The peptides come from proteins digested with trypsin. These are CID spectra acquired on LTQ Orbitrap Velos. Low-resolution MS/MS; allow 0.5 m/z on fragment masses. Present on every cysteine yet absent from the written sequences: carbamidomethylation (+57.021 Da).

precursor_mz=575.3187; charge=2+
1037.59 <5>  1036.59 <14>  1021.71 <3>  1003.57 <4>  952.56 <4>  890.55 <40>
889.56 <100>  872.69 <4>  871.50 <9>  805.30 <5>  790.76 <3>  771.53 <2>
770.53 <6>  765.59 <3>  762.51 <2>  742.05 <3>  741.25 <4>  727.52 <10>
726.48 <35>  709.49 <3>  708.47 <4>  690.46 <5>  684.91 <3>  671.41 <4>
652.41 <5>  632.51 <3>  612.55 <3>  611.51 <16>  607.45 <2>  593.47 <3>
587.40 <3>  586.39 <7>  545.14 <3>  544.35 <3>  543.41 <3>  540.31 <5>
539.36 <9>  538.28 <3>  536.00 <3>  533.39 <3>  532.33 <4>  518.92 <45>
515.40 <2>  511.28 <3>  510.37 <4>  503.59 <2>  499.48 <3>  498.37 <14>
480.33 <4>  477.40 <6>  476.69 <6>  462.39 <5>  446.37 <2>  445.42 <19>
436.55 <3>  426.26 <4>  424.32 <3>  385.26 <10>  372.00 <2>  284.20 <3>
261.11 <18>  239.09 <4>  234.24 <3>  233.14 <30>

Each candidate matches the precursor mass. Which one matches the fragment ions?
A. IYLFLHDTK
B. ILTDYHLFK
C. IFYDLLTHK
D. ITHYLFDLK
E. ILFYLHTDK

IFYDLLTHK, candidate C.

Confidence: 0.99
Explained peaks:
ion	m/z
a2	233.14
b2	261.11
y2	284.20
y3	385.26
b3	424.32
y7 2+	445.42
y4-H2O	480.33
y4	498.37
y4 isotope	499.48
y8 2+	518.92
b4	539.36
y5-H2O	593.47
y5	611.51
y5 isotope	612.55
b5	652.41
y6-H2O	708.47
y6	726.48
y6 isotope	727.52
b6	765.59
y7-H2O	871.50
y7-H2O isotope	872.69
y7	889.56
y7 isotope	890.55
b8	1003.57
y8	1036.59
y8 isotope	1037.59